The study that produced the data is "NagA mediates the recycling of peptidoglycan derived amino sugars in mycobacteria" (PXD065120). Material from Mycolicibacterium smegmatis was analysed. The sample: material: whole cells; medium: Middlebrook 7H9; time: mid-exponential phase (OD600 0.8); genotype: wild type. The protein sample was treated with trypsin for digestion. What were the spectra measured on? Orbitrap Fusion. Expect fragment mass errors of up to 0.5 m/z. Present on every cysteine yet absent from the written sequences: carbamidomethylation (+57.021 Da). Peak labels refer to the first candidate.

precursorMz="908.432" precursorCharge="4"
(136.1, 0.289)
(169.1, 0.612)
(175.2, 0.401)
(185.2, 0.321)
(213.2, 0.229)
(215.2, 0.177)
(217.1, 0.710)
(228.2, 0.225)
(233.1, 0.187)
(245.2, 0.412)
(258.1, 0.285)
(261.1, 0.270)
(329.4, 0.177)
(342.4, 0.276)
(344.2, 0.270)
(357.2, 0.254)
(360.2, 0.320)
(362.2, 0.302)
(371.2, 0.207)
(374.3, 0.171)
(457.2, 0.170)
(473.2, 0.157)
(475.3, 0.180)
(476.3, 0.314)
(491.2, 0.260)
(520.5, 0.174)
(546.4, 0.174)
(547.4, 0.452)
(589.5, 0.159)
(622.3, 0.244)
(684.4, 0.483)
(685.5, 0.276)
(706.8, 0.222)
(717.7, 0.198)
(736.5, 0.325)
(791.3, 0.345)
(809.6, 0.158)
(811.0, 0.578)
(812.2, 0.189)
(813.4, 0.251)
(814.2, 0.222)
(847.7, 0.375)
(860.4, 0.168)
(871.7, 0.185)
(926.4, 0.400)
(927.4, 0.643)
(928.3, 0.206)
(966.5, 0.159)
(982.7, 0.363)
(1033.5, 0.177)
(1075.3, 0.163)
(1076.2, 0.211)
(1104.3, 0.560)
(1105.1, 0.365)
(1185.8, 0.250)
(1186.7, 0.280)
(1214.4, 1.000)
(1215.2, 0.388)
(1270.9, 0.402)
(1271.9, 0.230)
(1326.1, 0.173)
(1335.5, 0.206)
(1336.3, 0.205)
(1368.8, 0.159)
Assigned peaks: 175.2 -> y1+ +R; 476.3 -> y4+ +VSD; 547.4 -> y5+ +A; 684.4 -> y6+ +H; 813.4 -> y7+ +E; 926.4 -> y8+ +L; 520.5 -> y9++ +I; 1368.8 -> y12+ +EAE; 811.0 -> y14++ +HD; 860.4 -> y15++ +V; 982.7 -> y17++ +DE; 717.7 -> y18+++ +W; 1104.3 -> y19++ +G; 736.5 -> y19+++; 1185.8 -> y20++ +Y; 1214.4 -> y21++ +G; 1270.9 -> y22++ +L; 847.7 -> y22+++; 1335.5 -> y23++ +E; 966.5 -> y25+++ +VQ; 245.2 -> b2+ +LM; 374.3 -> b3+ +E; 475.3 -> b4+ +T; 622.3 -> b5+ +F; 546.4 -> b9++; 360.2 -> y3-NH3+; 457.2 -> b4-H2O+; 1186.7 -> b10-H2O+; 217.1 -> a2+; 136.1 -> immonium Y; 685.5 -> y6+ 13C
Likeliest peptide: LMETFLVQELGYGWDEVHDEAEILEHAVSDR 0.99
Mods: none | Formula: C161H240N40O54S | Calculated monoisotopic mass: 3629.6984 Da | Share of listed intensity explained: 55% | Bonds covered: 22 of 30 | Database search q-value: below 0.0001 | From protein: Manganese transport regulator (sirR, I7G0F8) | Residues: 88-118 | Organism: Mycolicibacterium smegmatis